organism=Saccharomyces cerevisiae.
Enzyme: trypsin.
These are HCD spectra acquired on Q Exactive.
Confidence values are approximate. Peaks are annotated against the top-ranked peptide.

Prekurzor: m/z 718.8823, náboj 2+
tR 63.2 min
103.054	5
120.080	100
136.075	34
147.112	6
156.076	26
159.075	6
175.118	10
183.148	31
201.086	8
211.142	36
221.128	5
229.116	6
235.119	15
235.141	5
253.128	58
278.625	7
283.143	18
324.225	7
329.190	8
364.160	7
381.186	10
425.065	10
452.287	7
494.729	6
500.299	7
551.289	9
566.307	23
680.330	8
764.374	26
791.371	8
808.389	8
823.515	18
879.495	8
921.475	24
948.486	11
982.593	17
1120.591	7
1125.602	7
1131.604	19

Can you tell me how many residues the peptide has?
The peptide is 13 residues long.

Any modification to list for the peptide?
No.

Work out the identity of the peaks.
| m/z | ion |
|---|---|
| 156.076 | y1 |
| 253.128 | y2 |
| 381.186 | y3 |
| 551.289 | y5 |
| 680.330 | y6 |
| 808.389 | y7 |
| 921.475 | y8 |
| 1131.604 | y10 |
| 566.307 | y10++ |
| 159.075 | b2 |
| 235.119 | y2-H2O |
| 364.160 | y3-NH3 |
| 791.371 | y7-NH3 |
| 183.148 | PL-CO internal |
| 201.086 | EA internal |
| 211.142 | PL internal |
| 324.225 | PLL internal |
| 452.287 | PLLQ internal |
| 120.080 | Imm-F |

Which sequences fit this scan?
SAFPLLQEAVQPH
Confidence: high, 99%

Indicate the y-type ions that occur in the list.
y1, y2, y3, y5, y6, y7, y8 and y10.

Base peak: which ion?
The ion at m/z 120.080 is Imm-F, corresponding to the immonium ion of phenylalanine.

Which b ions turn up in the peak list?
b2.